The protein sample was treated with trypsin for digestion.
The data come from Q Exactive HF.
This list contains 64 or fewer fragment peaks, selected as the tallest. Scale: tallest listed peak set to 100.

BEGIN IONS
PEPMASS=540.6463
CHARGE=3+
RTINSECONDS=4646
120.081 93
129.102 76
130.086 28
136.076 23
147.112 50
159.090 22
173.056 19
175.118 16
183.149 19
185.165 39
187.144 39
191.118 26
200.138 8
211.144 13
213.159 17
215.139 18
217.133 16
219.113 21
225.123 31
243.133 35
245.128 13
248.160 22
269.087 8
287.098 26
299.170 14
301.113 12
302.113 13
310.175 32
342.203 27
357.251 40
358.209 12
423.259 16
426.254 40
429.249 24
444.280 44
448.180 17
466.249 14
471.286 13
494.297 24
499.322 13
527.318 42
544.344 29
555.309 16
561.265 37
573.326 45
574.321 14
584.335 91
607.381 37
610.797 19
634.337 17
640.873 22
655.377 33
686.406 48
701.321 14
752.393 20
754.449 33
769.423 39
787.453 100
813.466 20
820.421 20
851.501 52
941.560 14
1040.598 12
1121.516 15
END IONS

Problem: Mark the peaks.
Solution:
147.112: y1
310.175: y2
423.259: y3
494.297: y4
607.381: y5
754.449: y6
851.501: y7
426.254: y7^2
527.318: b5
655.377: b6
769.423: b7
129.102: y1-18
130.086: y1-17
752.393: b7-17
499.322: a5
299.170: internal GLQ
358.209: internal PFL
429.249: internal PFLA
120.081: imm. F
136.076: imm. Y

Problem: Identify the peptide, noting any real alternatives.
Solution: KLDGLQNPFLAIYK - high
Likely interfering peptide: FANDIGTITLESPIK [z=3] - b2 219.113, y3 357.251, y4 444.280, b4 448.180, b5 561.265, y5 573.326, y6 686.406, y7 787.453